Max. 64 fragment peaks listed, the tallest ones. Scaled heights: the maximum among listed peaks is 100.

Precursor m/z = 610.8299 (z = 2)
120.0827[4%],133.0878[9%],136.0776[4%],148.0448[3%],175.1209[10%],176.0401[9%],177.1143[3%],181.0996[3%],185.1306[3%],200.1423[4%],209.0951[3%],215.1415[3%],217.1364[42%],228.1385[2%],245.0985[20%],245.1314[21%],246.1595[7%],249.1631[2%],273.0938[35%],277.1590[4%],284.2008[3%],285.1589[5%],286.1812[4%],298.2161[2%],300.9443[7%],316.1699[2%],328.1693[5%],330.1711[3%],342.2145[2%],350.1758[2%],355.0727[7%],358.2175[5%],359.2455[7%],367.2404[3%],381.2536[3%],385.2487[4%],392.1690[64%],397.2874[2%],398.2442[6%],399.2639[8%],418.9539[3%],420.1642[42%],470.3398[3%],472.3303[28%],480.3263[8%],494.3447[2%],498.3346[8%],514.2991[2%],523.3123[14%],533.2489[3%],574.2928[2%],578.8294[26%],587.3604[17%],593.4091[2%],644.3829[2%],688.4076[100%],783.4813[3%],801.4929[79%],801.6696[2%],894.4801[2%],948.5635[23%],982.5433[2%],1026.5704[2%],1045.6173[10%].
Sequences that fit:
- [Formyl]-M[Oxidation]PFITDILAR | 0.90
Mods: formylation on the N-terminus and oxidation on M1 | Precursor error: +14.9 ppm | Share of listed intensity explained: 82% | Bonds covered: 9 of 9 | Precursor neutral mass: 1219.645 Da
Peaks accounted for:
- 120.0827: imm. F
- 148.0448: a1
- 175.1209: y1
- 176.0401: b1
- 185.1306: internal LA
- 209.0951: b2-CH4SO
- 215.1415: internal IT
- 217.1364: internal PF-CO
- 245.0985: a2
- 245.1314: internal PF
- 246.1595: y2
- 273.0938: b2
- 298.2161: internal ILA
- 330.1711: internal ITD
- 342.2145: y3-NH3
- 358.2175: internal PFI
- 359.2455: y3
- 392.1690: a3
- 420.1642: b3
- 472.3303: y4
- 523.3123: y9++
- 533.2489: b4
- 574.2928: internal PFITD
- 578.8294: prec-CH4SO++
- 587.3604: y5
- 688.4076: y6
- 783.4813: y7-H2O
- 801.4929: y7
- 948.5635: y8
- 982.5433: b9-CH4SO
- 1045.6173: y9

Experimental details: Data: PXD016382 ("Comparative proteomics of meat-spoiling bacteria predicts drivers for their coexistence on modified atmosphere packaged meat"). Five meat-spoiling bacteria (Brochothrix thermosphacta and four lactic acid bacteria of the genera Carnobacterium and Leuconostoc) were grown in a meat simulation medium under constant aeration with air, 100% N2, 30% CO2/70% O2 or 30% CO2/70% N2. The study asks how oxygen and carbon dioxide reshape each species' proteome, using label-free quantitative proteomics of exponential-phase cells from triplicate cultures. Recorded for this sample: material: bacterial cells; medium: meat simulation medium; time: exponential growth phase. The digesting enzyme was trypsin. Instrument used: Q Exactive HF-X. Fragmentation used: HCD.